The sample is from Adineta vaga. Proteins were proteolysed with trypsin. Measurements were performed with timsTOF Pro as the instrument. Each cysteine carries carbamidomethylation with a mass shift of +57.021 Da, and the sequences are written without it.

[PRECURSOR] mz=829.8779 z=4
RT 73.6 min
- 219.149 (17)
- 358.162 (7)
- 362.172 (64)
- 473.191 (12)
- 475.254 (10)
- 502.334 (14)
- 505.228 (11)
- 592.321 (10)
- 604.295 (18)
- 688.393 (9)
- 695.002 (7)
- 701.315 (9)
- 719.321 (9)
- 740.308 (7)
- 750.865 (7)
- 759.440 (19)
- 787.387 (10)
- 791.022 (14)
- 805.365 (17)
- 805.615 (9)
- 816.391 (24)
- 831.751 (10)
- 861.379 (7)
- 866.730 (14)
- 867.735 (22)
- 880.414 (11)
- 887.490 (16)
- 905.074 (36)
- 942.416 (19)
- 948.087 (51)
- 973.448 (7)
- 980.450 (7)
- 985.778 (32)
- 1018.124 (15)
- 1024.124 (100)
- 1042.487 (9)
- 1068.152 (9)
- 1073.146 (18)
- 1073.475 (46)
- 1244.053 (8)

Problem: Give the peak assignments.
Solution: [(502.334, "y4"), (688.393, "y6 +AD"), (759.440, "y7 +A"), (887.490, "y8 +Q"), (750.865, "y14²⁺"), (816.391, "y15²⁺ +M"), (880.414, "y16²⁺ +Q"), (973.448, "y17²⁺ +W"), (695.002, "y18³⁺ +H"), (791.022, "y20³⁺ +CQ"), (866.730, "y22³⁺ +IN"), (905.074, "y23³⁺ +D"), (948.087, "y24³⁺ +E"), (985.778, "y25³⁺ +L"), (1024.124, "y26³⁺ +D"), (1073.146, "y27³⁺ +F"), (362.172, "b3 +VFD"), (475.254, "b4 +L"), (604.295, "b5 +E"), (719.321, "b6 +D"), (701.315, "b6-H2O"), (219.149, "a2"), (358.162, "internal-DLE"), (473.191, "internal-DLED"), (505.228, "internal-FDLE"), (1073.475, "y27³⁺ 13C")]

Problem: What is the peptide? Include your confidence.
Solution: VFDLEDINCQHWQMACSTGHQAADTILR
Probability correct: 99%
Not ruled out: none in contention

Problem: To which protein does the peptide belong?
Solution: Rieske domain-containing protein (EDS130_LOCUS13964, A0A814FH30, Adineta ricciae), residues 455 to 482; the same sequence is also encoded elsewhere (other genes: 3).

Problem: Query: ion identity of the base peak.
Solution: Peak at m/z 1024.124, assigned y26³⁺: the last 26 residues (DLEDINCQHWQMACSTGHQAADTILR), charge 3+.